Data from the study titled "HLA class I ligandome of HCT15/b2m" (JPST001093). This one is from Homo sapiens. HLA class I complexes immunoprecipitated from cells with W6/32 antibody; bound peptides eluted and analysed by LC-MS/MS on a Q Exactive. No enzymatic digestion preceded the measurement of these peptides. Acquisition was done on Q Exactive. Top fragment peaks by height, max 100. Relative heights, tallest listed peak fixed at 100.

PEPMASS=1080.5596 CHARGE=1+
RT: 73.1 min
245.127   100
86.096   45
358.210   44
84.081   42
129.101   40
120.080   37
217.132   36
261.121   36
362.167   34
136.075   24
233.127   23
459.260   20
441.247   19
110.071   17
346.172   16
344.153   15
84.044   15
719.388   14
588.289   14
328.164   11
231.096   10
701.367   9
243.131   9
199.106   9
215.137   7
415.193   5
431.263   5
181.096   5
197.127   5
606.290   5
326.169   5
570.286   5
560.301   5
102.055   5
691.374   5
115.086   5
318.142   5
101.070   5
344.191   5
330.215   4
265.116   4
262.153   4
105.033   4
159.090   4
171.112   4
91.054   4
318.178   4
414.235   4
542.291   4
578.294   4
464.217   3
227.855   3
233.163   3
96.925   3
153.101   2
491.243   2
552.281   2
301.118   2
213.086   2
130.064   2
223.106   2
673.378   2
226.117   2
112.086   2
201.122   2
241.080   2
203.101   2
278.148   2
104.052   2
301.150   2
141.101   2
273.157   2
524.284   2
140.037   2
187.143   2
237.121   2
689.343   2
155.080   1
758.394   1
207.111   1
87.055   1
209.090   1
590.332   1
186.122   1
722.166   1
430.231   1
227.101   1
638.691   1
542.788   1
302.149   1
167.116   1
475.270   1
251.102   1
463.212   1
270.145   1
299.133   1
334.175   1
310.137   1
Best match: PFITEIFDV - possible
Precursor neutral mass: 1079.552 Da
Labelled peaks:
b2 245.127
L/I immonium 86.096
b3 358.210
F immonium 120.080
a2 217.132
b4 459.260
b4-H2O 441.247
E-H2O immonium 84.044
a4 431.263
b5-H2O 570.286
E immonium 102.055
a3 330.215